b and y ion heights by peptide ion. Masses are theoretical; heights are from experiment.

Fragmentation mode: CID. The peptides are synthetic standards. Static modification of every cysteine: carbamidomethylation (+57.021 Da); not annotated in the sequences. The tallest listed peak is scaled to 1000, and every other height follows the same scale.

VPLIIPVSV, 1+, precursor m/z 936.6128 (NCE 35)
304.187 <1> <y3>
310.213 <49> <b3>
401.239 <286> <y4>
423.297 <306> <b4>
514.324 <143> <y5>
536.381 <1000> <b5>
627.408 <18> <y6>
633.433 <50> <b6>
732.502 <178> <b7>
740.492 <6> <y7>
819.534 <115> <b8>
837.544 <38> <y8>

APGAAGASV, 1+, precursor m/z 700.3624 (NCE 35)
205.118 <10> <y2>
226.119 <108> <b3>
276.155 <7> <y3>
297.156 <172> <b4>
333.177 <13> <y4>
368.193 <290> <b5>
404.214 <151> <y5>
425.214 <429> <b6>
475.251 <40> <y6>
496.251 <1000> <b7>
532.273 <130> <y7>
583.283 <305> <b8>
629.325 <192> <y8>

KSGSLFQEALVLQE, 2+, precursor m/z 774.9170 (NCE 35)
273.156 <5> <b3>
276.119 <124> <y2>
360.188 <14> <b4>
389.203 <247> <y3>
439.224 <7> <b8^2>
473.272 <47> <b5>
488.271 <114> <y4>
531.285 <86> <b10^2>
580.819 <350> <b11^2>
601.356 <105> <y5>
620.340 <88> <b6>
637.361 <265> <b12^2>
672.393 <120> <y6>
701.390 <838> <b13^2>
748.399 <148> <b7>
801.435 <50> <y7>
877.441 <94> <b8>
929.494 <65> <y8>
948.479 <158> <b9>
1061.563 <386> <b10>
1076.562 <38> <y9>
1160.631 <1000> <b11>
1189.646 <13> <y10>
1273.715 <631> <b12>
1276.678 <4> <y11>
1333.700 <9> <y12>
1401.774 <23> <b13>
1420.732 <22> <y13>

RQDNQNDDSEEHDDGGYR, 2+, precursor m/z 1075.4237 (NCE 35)
338.182 <21> <y2>
400.194 <295> <b3>
452.225 <631> <y4>
567.252 <419> <y5>
792.301 <25> <b13^2>
819.338 <166> <y7>
871.365 <761> <b7>
948.381 <173> <y8>
986.392 <1000> <b8>
988.368 <65> <b17^2>
997.373 <39> <y17^2>
1164.455 <918> <y10>
1202.467 <114> <b10>
1279.482 <469> <y11>
1331.509 <89> <b11>
1468.568 <13> <b12>
1583.595 <402> <b13>
1698.622 <367> <b14>
1750.654 <262> <y15>
1865.681 <22> <y16>
1975.729 <31> <b17>

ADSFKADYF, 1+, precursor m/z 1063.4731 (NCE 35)
329.150 <3> <y2>
421.172 <40> <b4>
444.177 <3> <y3>
515.214 <4> <y4>
549.267 <158> <b5>
620.304 <173> <b6>
643.309 <120> <y5>
735.331 <414> <b7>
790.377 <42> <y6>
877.409 <387> <y7>
898.394 <1000> <b8>
992.436 <6> <y8>

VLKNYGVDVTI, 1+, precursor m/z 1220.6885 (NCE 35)
447.245 <3> <y4>
455.298 <80> <b4>
546.313 <7> <y5>
603.335 <35> <y6>
618.361 <124> <b5>
675.382 <75> <b6>
766.398 <106> <y7>
774.451 <398> <b7>
880.441 <95> <y8>
889.478 <672> <b8>
988.546 <1000> <b9>
1008.536 <306> <y9>
1089.594 <638> <b10>
1121.620 <40> <y10>

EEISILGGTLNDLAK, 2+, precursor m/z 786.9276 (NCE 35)
259.092 <46> <b2>
331.234 <14> <y3>
372.177 <51> <b3>
416.232 <1> <y8^2>
446.261 <36> <y4>
459.209 <29> <b4>
501.285 <6> <y10^2>
557.827 <6> <y11^2>
560.304 <102> <y5>
572.293 <95> <b5>
657.885 <64> <y13^2>
673.388 <97> <y6>
685.377 <135> <b6>
722.406 <2> <y14^2>
742.398 <54> <b7>
774.436 <86> <y7>
799.420 <7> <b8>
831.457 <311> <y8>
888.479 <1000> <y9>
900.467 <20> <b9>
1001.563 <672> <y10>
1013.551 <15> <b10>
1114.647 <67> <y11>
1127.594 <17> <b11>
1201.679 <122> <y12>
1242.621 <13> <b12>
1314.763 <17> <y13>
1355.705 <22> <b13>
1426.742 <25> <b14>
1443.805 <1> <y14>